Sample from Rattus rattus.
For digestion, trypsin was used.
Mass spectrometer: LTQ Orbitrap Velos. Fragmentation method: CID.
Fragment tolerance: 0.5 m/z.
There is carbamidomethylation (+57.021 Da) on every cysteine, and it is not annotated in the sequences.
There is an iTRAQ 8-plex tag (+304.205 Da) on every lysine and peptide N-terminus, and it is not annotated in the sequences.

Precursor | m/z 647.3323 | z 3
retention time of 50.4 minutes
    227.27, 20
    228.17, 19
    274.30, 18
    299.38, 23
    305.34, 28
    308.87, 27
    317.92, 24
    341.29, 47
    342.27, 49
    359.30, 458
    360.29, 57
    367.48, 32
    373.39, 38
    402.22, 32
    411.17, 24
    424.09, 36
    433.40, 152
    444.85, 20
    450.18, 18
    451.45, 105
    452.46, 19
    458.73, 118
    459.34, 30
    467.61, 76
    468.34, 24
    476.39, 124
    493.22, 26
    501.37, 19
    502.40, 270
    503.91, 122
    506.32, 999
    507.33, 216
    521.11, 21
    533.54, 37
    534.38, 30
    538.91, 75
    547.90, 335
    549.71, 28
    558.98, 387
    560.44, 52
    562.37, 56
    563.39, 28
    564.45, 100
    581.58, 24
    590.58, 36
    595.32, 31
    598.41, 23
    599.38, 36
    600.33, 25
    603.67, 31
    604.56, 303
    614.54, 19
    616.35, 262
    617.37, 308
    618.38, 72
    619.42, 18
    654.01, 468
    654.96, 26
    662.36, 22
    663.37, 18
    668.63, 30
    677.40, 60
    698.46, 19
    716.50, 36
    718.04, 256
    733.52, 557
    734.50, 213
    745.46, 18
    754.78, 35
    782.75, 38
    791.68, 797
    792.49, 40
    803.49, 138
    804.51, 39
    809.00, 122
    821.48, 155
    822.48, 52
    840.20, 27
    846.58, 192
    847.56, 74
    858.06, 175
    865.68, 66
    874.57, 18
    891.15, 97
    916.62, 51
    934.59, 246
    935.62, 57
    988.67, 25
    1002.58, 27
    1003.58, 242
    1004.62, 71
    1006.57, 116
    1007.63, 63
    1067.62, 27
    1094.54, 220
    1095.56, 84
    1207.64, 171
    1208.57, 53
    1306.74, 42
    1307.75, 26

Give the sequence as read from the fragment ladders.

The precursor ion (m/z 647.3323, charge 3+) has a neutral mass of 1938.975 Da.

y ladder (C-terminus first), start = water + proton (19.018):
y ion 359.30: +340.28 = a gap, left open
y ion 506.32: +147.02 = F
y ion 733.52: +227.20 = a gap that fits A + R, or L/I + N, or Q + V (order open)
y ion 846.58: +113.06 = L/I
y ion 1006.57: +159.99 = C(+57.02)
Taking the last y ion from MH+ leaves 933.41 = a gap, left open

b series from the N-terminal end, starting value H+ (1.007):
b1 433.40: +432.39 = Q with the terminal +304.21
b2 562.37: +128.97 = E
b3 677.40: +115.03 = D
b5 821.48: +144.08 = a gap that fits G + S (order open)
b6 934.59: +113.11 = L/I
b7 1094.54: +159.95 = C(+57.02)
b8 1207.64: +113.10 = L/I
b9 1306.74: +99.10 = V

Between the cleavages of b 1306.74 and y 506.32, by the precursor mass: 127.93 = Q

The steps fix QED<gap 144.08>LCLVQF<gap 340.28>, where a mass stands for residues that they leave open. Any L could be I.

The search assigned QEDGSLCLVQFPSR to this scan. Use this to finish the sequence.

- GS: calculated 144.053, observed 144.08
- PSR: calculated 340.186, observed 340.28
The whole peptide comes to 1938.978 Da, against 1938.975 measured.

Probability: 99%
Explained peaks: {"359.30": "y3+", "506.32": "y4+", "733.52": "y6+", "846.58": "y7+", "1006.57": "y8+", "503.91": "y8++", "560.44": "y9++", "433.40": "b1+", "562.37": "b2+", "677.40": "b3+", "821.48": "b5+", "934.59": "b6+", "1094.54": "b7+", "547.90": "b7++", "1207.64": "b8+", "604.56": "b8++", "1306.74": "b9+", "654.01": "b9++", "718.04": "b10++", "791.68": "b11++", "341.29": "y3-H2O+", "342.27": "y3-NH3+", "616.35": "y5-H2O+", "617.37": "y5-NH3+", "803.49": "b5-H2O+", "916.62": "b6-H2O+", "360.29": "y3+ M+1", "507.33": "y4+ M+1", "563.39": "b2+ M+1", "618.38": "y5-NH3+ M+1", "822.48": "b5+ M+1", "847.56": "y7+ M+1", "935.62": "b6+ M+1", "1007.63": "y8+ M+1", "1095.56": "b7+ M+1", "1208.57": "b8+ M+1", "1307.75": "b9+ M+1"}